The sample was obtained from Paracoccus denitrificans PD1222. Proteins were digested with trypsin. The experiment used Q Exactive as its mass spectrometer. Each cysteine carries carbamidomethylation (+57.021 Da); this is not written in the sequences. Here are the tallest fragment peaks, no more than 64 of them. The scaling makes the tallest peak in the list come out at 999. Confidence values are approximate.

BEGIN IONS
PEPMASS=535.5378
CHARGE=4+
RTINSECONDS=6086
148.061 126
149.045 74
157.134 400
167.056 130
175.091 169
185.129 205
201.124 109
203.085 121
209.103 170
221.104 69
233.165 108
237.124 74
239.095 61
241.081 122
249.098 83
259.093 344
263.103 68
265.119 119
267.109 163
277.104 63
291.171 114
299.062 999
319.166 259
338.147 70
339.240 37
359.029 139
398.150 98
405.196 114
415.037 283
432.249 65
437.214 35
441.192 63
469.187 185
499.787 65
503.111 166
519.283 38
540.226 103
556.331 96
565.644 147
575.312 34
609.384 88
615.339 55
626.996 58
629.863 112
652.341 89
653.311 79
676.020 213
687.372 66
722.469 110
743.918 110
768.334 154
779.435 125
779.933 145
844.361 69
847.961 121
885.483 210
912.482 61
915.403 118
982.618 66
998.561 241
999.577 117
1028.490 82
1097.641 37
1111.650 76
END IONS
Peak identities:
148.06	y1+ +E
277.10	y2+ +E
405.20	y3+ +K
615.34	y5+ +PL
885.48	y7+ +NR
998.56	y8+ +L
499.79	y8++
1111.65	y9+ +L
556.33	y9++
629.86	y10++ +F
687.37	y11++ +D
743.92	y12++ +L
779.44	y13++ +A
847.96	y14++ +H
565.64	y14+++
912.48	y15++ +E
652.34	y16+++ +M
676.02	y17+++ +A
185.13	b2+ +IA
653.31	b6+
1028.49	b9+ +LDF
259.09	y2-H2O+
157.13	a2+
338.15	internal EHA
339.24	internal PLK
398.15	internal MEH
437.21	internal HALD
469.19	internal AMEH
779.93	y13++ isotope
Match: IAMEHALDFLLNRPLKEE (secure, 99%)
Formula: C96H155N25O28S | Error: +1.3 ppm | Bond coverage: 15 of 17 | Protein: Glycerol-3-phosphate dehydrogenase [NAD(P)+] (gpsA, A1B3J7) | Location: 297-314